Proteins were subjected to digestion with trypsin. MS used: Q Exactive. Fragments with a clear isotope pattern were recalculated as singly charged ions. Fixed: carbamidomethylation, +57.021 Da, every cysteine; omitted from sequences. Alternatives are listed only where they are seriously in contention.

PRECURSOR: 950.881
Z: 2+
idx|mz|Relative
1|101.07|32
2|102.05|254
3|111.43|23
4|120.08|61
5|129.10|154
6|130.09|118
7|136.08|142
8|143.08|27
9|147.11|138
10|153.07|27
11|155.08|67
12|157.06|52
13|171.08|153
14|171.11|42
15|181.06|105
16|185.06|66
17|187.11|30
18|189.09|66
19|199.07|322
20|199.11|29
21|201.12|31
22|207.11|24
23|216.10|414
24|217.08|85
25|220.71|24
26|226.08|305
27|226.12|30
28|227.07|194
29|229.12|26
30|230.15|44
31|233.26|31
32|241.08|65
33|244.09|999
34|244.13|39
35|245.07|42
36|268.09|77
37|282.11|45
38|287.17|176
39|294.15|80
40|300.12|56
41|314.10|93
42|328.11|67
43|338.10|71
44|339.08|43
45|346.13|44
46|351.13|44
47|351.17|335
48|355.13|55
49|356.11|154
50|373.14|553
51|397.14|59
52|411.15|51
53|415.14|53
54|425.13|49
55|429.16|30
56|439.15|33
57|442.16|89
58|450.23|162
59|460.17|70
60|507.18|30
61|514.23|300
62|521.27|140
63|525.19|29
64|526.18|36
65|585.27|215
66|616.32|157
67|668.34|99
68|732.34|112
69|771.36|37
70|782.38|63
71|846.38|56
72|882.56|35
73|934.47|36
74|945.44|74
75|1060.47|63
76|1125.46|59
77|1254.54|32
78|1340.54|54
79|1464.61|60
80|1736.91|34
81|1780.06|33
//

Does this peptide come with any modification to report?
Yes, modified as follows: oxidation on M15.

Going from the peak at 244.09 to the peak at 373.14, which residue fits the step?
Taking the difference yields 129.05, in agreement with glutamate (E), residue mass 129.04.

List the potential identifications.
#1 NEESTSEDYNFAYGM[Oxidation]K	0.99

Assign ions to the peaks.
102.05 = imm E, 120.08 = imm F, 129.10 = y1-H2O, 130.09 = y1-NH3, 136.08 = imm Y, 147.11 = y1, 171.08 = ST-H2O internal, 189.09 = ST internal, 199.07 = ES-H2O internal, 216.10 = a2, 217.08 = ES internal, 226.08 = b2-H2O, 227.07 = b2-NH3, 230.15 = y2-CH4SO, 244.09 = b2, 245.07 = ED internal, 287.17 = y3-CH4SO, 294.15 = y2, 328.11 = EES-H2O internal, 346.13 = EES internal, 351.17 = y3, 355.13 = b3-H2O, 356.11 = b3-NH3, 373.14 = b3, 442.16 = b4-H2O, 450.23 = y4-CH4SO, 460.17 = b4, 514.23 = y4, 521.27 = y5-CH4SO, 585.27 = y5, 668.34 = y6-CH4SO, 732.34 = y6, 782.38 = y7-CH4SO, 846.38 = y7, 945.44 = y8-CH4SO, 1060.47 = y9-CH4SO, 1340.54 = y11